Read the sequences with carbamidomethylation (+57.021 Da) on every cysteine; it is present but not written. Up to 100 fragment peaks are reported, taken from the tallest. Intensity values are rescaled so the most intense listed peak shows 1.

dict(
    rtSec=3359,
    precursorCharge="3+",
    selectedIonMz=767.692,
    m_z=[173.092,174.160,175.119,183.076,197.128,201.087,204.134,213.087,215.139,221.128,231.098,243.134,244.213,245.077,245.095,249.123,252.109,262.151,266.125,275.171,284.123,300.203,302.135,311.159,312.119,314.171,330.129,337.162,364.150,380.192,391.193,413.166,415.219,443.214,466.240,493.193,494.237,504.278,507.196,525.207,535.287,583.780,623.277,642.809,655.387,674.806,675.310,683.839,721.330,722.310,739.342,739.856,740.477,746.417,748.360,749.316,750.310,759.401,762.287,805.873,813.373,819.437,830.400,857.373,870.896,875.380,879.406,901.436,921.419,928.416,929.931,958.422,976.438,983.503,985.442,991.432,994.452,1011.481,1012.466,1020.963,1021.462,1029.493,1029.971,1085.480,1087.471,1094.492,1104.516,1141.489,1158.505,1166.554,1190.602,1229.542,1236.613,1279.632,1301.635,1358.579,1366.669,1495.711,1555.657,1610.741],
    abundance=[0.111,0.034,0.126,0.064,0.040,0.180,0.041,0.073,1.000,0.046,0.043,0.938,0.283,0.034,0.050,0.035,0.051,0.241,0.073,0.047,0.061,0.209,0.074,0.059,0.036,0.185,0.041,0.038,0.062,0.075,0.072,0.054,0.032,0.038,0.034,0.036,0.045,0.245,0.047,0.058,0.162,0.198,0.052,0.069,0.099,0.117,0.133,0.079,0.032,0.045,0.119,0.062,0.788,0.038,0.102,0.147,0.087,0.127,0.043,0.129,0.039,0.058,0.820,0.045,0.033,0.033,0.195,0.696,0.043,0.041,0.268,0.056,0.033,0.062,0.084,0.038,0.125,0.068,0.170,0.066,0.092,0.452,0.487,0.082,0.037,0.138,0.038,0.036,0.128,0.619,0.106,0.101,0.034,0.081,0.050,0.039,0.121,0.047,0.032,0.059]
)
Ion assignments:
175.119 → y(1)
262.151 → y(2)
391.193 → y(3)
504.278 → y(4)
830.400 → y(7)
901.436 → y(8)
1029.493 → y(9)
1166.554 → y(10)
583.780 → y(10)²⁺
1279.632 → y(11)
1366.669 → y(12)
683.839 → y(12)²⁺
1495.711 → y(13)
748.360 → y(13)²⁺
1610.741 → y(14)
805.873 → y(14)²⁺
879.406 → y(15)²⁺
929.931 → y(16)²⁺
994.452 → y(17)²⁺
1029.971 → y(18)²⁺
1094.492 → y(19)²⁺
243.134 → b(2)
314.171 → b(3)
443.214 → b(4)
813.373 → y(7)-NH3
1011.481 → y(9)-H2O
1012.466 → y(9)-NH3
870.896 → y(15)-NH3²⁺
921.419 → y(16)-NH3²⁺
985.442 → y(17)-H2O²⁺
1020.963 → y(18)-H2O²⁺
1021.462 → y(18)-NH3²⁺
1085.480 → y(19)-H2O²⁺
215.139 → a(2)
415.219 → a(4)
173.092 → int(EA-CO)
183.076 → int(EA-H2O)
201.087 → int(EA)
213.087 → int(ET-H2O)
221.128 → int(TF-CO)
231.098 → int(ET)
245.077 → int(DE)
249.123 → int(TF)
266.125 → int(HQ)
284.123 → int(AET-H2O)
302.135 → int(AET)
312.119 → int(EAE-H2O)
330.129 → int(EAE)
337.162 → int(HQA)
364.150 → int(TFD)
466.240 → int(SIHQ)
493.193 → int(ETFD)
Peptide call: IEAETFDESIHQAPNDIESR
Chance of being right: 0.99
Modified residues: none
Chemical formula: C97H149N27O38
Calculated mass: 2300.0557 Da
Share of listed intensity explained: 69%
Taxon: Entamoeba histolytica

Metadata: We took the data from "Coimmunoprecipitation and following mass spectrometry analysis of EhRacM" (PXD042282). Species of origin: Entamoeba histolytica HM-1:IMSS. The sample: strain: HM-1:IMSS; material: trophozoites; genotype: empty vector (pEhEx-HA mock); treatment: DSP crosslinking; medium: BIS medium; extract: anti-HA co-immunoprecipitation eluate. Protease for the digest: trypsin. Data acquired on Orbitrap Fusion Lumos.